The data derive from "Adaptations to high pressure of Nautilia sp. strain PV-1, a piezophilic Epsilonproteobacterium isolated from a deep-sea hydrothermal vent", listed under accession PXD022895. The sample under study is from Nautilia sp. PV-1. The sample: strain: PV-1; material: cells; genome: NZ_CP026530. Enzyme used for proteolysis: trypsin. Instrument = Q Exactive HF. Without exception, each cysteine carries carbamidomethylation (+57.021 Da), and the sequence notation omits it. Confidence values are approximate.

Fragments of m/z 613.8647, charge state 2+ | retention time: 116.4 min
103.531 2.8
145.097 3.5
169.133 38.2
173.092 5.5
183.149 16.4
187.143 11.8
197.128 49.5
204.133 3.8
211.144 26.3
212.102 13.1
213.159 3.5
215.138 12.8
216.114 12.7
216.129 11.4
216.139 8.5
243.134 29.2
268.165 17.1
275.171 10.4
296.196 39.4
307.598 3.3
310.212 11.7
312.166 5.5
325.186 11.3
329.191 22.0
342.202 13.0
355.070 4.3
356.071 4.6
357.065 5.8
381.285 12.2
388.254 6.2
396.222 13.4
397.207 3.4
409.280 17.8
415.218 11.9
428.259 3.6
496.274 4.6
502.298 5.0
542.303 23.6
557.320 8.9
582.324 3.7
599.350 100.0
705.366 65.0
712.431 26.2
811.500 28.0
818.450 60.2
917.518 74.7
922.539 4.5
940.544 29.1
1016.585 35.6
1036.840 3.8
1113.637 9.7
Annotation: 329.191 = y3 | 428.259 = y4 | 542.303 = y5 | 705.366 = y6 | 818.450 = y7 | 917.518 = y8 | 1016.585 = y9 | 1113.637 = y10 | 557.320 = y10(2+) | 211.144 = b2 | 310.212 = b3 | 409.280 = b4 | 312.166 = y3-NH3 | 183.149 = a2 | 381.285 = a4 | 169.133 = int(PV-CO) | 197.128 = int(PV) | 213.159 = int(VL) | 296.196 = int(PVV)
Top hit: IPVVLYNVPGR
Match confidence: very high, 99%
Calculated monoisotopic mass: 1225.7183 Da
Precursor mass error: -2.8 ppm
Share of listed intensity explained: 55%
Source protein: 4-hydroxy-tetrahydrodipicolinate synthase (dapA, B9L9Q7)
Residues: 127-137
Precursor neutral mass: 1225.715 Da
Peptide ends: one end was not made by the enzyme
Order not fixed by the main ion series: P9-R11